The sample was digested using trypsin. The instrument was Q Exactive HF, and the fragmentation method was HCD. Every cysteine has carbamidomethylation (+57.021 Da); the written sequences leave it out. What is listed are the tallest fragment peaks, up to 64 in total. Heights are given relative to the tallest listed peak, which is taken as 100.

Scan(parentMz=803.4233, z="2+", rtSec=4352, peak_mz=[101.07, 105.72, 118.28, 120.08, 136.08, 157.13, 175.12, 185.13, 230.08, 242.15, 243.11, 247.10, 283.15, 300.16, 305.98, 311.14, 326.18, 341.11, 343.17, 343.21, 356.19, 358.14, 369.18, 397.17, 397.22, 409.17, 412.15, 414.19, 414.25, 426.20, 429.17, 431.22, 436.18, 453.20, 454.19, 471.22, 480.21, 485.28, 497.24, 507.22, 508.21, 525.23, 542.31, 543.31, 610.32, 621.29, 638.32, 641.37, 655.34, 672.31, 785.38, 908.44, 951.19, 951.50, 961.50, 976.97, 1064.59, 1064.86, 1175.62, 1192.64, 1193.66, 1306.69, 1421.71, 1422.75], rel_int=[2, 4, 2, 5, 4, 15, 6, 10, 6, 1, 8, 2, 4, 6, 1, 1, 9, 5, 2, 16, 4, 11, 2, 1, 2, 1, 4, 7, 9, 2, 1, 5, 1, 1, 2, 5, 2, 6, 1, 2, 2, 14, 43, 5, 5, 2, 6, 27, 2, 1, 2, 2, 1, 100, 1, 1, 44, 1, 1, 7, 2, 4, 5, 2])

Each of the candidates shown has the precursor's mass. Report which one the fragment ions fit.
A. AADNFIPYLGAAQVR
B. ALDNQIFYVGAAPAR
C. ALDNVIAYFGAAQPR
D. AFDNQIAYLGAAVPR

Candidate B. b and y ions matched: 1 for A, 14 for B, 8 for C and 1 for D.

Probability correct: 0.99
Matched peaks: {"Q immonium": 101.07, "F immonium": 120.08, "Y immonium": 136.08, "a2": 157.13, "y1": 175.12, "b2": 185.13, "internal-DN": 230.08, "internal-QI": 242.15, "internal-NQ": 243.11, "internal-FY-CO": 283.15, "b3": 300.16, "internal-FY": 311.14, "y3-NH3": 326.18, "y3": 343.21, "internal-NQI": 356.19, "internal-DNQ": 358.14, "b4-NH3": 397.17, "y4-NH3": 397.22, "y4": 414.25, "internal-LDNQ": 471.22, "y5": 485.28, "b5-NH3": 525.23, "y6": 542.31, "b6-NH3": 638.32, "y7": 641.37, "b6": 655.34, "b7-NH3": 785.38, "y9": 951.50, "y10": 1064.59, "y11-NH3": 1175.62, "y11": 1192.64, "y12": 1306.69, "y13": 1421.71}